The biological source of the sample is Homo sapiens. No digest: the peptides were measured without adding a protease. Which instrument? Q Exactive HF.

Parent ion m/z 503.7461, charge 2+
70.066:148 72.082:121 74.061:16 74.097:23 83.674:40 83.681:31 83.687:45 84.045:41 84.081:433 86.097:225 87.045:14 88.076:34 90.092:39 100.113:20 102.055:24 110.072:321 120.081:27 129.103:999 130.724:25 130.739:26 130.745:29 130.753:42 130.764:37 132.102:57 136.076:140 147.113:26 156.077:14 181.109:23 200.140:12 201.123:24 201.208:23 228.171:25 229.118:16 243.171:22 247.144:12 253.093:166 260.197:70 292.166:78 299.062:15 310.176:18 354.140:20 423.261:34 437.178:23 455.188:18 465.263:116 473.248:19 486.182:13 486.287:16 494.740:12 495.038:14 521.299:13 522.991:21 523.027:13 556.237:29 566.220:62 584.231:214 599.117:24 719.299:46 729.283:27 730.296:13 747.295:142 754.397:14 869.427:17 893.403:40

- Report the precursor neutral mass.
  Neutral mass: 1005.478 Da; formula: (m/z − 1.00728) × 2.

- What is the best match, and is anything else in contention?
  HDTTEYKL (secure)

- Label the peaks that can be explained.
  immonium T 74.06; immonium E-H2O 84.05; immonium K-NH3 84.08; immonium L/I 86.10; immonium E 102.06; immonium H 110.07; y1+ 132.10; immonium Y 136.08; y2-NH3+ 243.17; b2+ 253.09; y2+ 260.20; b3+ 354.14; y3+ 423.26; b4-H2O+ 437.18; b4+ 455.19; prec-H2O++ 494.74; a5+ 556.24; b5-H2O+ 566.22; b5+ 584.23; a6+ 719.30; b6-H2O+ 729.28; b6+ 747.30; y6+ 754.40; y7+ 869.43

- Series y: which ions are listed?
  y1, y2, y3, y6 and y7.

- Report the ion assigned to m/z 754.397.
  m/z 754.397 is due to y6+, that is, the last 6 residues (TTEYKL), charge 1+.